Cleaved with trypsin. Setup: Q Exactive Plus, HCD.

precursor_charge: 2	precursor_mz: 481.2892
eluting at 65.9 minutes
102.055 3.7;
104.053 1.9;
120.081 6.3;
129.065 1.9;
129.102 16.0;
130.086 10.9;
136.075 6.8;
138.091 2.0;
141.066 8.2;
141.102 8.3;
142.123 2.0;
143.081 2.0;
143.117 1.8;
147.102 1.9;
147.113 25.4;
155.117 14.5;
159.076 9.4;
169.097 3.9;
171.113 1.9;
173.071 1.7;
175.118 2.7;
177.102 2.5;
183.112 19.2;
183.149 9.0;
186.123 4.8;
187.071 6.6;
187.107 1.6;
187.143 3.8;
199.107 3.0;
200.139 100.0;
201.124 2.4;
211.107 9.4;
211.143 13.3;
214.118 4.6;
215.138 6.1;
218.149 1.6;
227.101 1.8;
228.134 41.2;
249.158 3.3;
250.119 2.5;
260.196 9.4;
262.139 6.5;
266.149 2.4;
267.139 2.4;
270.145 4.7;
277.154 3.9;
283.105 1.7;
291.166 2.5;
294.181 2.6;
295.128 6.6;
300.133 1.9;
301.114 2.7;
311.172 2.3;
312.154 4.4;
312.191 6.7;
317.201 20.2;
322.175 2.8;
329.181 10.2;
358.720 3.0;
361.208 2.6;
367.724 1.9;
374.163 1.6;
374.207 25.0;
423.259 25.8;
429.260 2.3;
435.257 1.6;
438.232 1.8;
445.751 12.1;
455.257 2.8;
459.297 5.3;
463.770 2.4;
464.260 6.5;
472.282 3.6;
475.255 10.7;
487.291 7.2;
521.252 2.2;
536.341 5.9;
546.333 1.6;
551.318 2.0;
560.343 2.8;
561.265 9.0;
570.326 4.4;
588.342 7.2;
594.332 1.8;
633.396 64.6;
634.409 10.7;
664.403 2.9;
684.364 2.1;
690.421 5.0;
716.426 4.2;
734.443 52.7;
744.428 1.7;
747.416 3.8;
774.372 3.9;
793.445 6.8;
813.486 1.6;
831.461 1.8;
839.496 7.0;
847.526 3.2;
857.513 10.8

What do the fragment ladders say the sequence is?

The uncharged mass of the precursor at m/z 481.2892 (2+) is 960.564 Da.

The y series is read from the C-terminus and starts from water plus a proton (19.018):
y1 147.113: +128.095 = K
y2 260.196: +113.083 = L/I
y3 423.259: +163.063 = Y
y4 536.341: +113.082 = L/I
y5 633.396: +97.055 = P
y6 734.443: +101.047 = T
y7 847.526: +113.083 = L/I
The gap from the last y ion to the whole peptide (MH+) is 114.05, which corresponds to N

b ladder, starting at 1.007 for a proton, read from the N-terminus:
b2 228.134: +227.127 = a gap, perhaps A + R, or L/I + N, or Q + V
b3 329.181: +101.047 = T

The assignment is NLTPIYLK, and calculation gives its mass as 960.564 Da. These steps cannot tell L from I.

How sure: firm, 99%
Explained peaks: {"y1-H2O": 129.10, "y1-NH3": 130.09, "Y immonium": 136.08, "y1": 147.11, "internal TP-CO": 171.11, "internal PI-CO": 183.15, "internal LT-CO": 187.14, "internal TP": 199.11, "a2": 200.14, "b2-NH3": 211.11, "internal PI": 211.14, "internal LT": 215.14, "b2": 228.13, "internal IY-CO": 249.16, "y2": 260.20, "internal IY": 277.15, "internal LTP-H2O": 294.18, "b3-H2O": 311.17, "b3-NH3": 312.15, "internal LTP": 312.19, "y5++": 317.20, "b3": 329.18, "y6-H2O++": 358.72, "y6++": 367.72, "internal PIY": 374.21, "y3": 423.26, "p-H2O++": 472.28, "internal TPIY": 475.26, "internal PIYL": 487.29, "y4": 536.34, "y5": 633.40, "b6-H2O": 684.36, "y6-H2O": 716.43, "y6": 734.44, "y7": 847.53}